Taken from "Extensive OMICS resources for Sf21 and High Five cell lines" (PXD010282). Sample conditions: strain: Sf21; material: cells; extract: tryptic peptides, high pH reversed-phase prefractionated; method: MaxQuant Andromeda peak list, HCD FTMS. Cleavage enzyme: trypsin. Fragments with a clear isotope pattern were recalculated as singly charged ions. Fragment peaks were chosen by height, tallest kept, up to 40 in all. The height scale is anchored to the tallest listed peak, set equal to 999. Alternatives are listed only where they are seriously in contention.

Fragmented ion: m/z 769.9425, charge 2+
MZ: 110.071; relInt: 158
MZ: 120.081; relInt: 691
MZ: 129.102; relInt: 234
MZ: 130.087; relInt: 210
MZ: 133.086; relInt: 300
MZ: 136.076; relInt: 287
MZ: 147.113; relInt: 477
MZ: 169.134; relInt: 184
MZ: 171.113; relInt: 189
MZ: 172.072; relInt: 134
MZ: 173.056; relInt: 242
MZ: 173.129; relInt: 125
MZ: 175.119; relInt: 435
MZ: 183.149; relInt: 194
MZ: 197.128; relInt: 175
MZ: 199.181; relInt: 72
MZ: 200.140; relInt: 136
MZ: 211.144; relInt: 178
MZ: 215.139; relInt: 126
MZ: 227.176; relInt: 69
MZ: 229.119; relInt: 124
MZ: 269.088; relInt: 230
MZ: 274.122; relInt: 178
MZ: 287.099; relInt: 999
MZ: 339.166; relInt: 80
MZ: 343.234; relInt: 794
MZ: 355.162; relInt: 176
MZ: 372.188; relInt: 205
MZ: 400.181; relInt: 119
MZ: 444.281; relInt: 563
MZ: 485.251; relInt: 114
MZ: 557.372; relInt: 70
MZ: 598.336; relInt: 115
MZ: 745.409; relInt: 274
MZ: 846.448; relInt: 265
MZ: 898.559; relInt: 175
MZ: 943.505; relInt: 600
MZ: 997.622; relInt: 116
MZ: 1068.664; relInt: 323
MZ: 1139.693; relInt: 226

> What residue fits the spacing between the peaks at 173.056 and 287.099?
Difference 114.043, in line with asparagine (N) (residue mass 114.043).

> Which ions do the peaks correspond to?
147.113 (y1 +K) | 343.234 (y3 +PV) | 444.281 (y4 +T) | 898.559 (y8) | 997.622 (y9 +V) | 1068.664 (y10 +A) | 1139.693 (y11 +A) | 173.056 (b2 +DG) | 287.099 (b3 +N) | 400.181 (b4 +I) | 129.102 (y1-H2O) | 130.087 (y1-NH3) | 269.088 (b3-H2O) | 372.188 (a4) | 169.134 (internal-PV-CO) | 171.113 (internal-AV) | 172.072 (internal-GN) | 197.128 (internal-PV) | 199.181 (internal-LL-CO) | 215.139 (internal-LT) | 227.176 (internal-LL) | 229.119 (internal-LD)

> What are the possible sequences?
- DGNIAAVLDLLTPVK (firm, 99%)

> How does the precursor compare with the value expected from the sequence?
The mass error is -0.7 ppm, as the calculated m/z is 769.9431.

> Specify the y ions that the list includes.
y1, y3, y4, y8, y9, y10 and y11.

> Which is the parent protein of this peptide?
SFRICE_014253 (SFRICE_014253, A0A2H1WBP4, Spodoptera frugiperda), residues 581 to 595; number of other genes with the same peptide: 2.

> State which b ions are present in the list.
b2, b3 and b4.